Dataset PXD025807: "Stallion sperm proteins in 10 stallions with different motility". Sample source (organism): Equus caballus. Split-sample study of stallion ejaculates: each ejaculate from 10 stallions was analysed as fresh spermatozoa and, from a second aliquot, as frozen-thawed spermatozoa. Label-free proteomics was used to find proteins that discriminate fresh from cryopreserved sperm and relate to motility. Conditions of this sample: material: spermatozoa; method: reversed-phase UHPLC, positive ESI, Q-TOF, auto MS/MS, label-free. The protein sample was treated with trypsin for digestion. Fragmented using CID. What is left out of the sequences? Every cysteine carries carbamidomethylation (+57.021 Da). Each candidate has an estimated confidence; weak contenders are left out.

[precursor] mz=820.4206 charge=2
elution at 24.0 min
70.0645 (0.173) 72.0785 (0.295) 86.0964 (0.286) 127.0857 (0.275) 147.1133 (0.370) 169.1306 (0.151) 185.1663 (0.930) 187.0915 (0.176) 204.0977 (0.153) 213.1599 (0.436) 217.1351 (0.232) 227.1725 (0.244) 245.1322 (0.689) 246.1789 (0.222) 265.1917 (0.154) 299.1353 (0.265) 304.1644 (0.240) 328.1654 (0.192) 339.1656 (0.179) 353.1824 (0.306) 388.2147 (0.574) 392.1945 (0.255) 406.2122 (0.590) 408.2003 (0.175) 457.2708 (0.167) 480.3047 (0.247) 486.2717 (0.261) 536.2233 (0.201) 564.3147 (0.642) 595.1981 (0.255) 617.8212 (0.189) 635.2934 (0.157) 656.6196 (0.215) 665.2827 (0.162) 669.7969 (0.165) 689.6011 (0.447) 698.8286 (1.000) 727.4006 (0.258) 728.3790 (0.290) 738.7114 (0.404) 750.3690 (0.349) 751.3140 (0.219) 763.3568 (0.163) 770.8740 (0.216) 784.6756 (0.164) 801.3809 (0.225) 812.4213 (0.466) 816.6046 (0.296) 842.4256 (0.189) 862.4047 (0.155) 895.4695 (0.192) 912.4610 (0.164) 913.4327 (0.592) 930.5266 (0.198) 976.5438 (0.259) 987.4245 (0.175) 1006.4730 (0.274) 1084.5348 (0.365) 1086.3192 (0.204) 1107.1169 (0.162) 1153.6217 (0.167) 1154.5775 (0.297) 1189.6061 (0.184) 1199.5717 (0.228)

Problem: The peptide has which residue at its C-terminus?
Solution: Lysine, symbol K.

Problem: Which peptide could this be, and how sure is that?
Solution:
1. VPMIIVHWEECVK	99%

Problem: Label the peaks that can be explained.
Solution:
* 70.0645 = imm P
* 72.0785 = imm V
* 86.0964 = imm L/I
* 147.1133 = y1
* 169.1306 = a2
* 246.1789 = y2
* 328.1654 = b3
* 406.2122 = y3
* 617.8212 = b10^2
* 770.8740 = y12^2
* 976.5438 = b8
* 987.4245 = y7
* 1199.5717 = y9